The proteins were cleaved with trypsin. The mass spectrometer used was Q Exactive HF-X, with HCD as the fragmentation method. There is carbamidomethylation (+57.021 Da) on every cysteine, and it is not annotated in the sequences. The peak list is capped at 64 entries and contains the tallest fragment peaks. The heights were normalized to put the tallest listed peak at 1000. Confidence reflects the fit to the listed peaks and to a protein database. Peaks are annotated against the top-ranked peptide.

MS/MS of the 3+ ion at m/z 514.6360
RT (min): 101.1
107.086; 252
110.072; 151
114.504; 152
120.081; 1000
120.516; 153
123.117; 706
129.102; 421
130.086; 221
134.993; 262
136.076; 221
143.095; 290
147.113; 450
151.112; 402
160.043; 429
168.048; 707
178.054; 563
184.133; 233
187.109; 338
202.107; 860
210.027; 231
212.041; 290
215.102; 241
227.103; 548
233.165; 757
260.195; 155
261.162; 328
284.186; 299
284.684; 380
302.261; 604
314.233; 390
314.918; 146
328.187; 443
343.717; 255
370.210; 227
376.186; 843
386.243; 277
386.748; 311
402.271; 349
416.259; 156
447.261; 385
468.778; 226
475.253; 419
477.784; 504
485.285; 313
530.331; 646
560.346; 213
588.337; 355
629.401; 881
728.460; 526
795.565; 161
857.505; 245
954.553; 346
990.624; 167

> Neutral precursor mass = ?
By the relation M = (m/z − 1.00728) × 3, M is 1540.886 Da.

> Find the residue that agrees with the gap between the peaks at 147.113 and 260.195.
The step is 113.082; leucine or isoleucine (L/I) has residue mass 113.084 and matches it.

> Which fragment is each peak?
147.113 is y1 | 260.195 is y2 | 402.271 is y4 | 530.331 is y5 | 629.401 is y6 | 728.460 is y7 | 857.505 is y8 | 954.553 is y9 | 477.784 is y9++ | 261.162 is b2 | 376.186 is b3 | 475.253 is b4 | 588.337 is b5 | 129.102 is y1-H2O | 130.086 is y1-NH3 | 468.778 is y9-H2O++ | 233.165 is a2 | 447.261 is a4 | 560.346 is a5 | 187.109 is internal DV-CO | 215.102 is internal DV | 227.103 is internal PE | 328.187 is internal LDV | 370.210 is internal VQAA | 120.081 is imm(F)

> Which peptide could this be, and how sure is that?
FLDVLPEVVQAALK
Assignment confidence: 99%
Runners-up: none in contention

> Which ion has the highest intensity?
That's imm(F) at m/z 120.081, in other words the immonium ion of phenylalanine.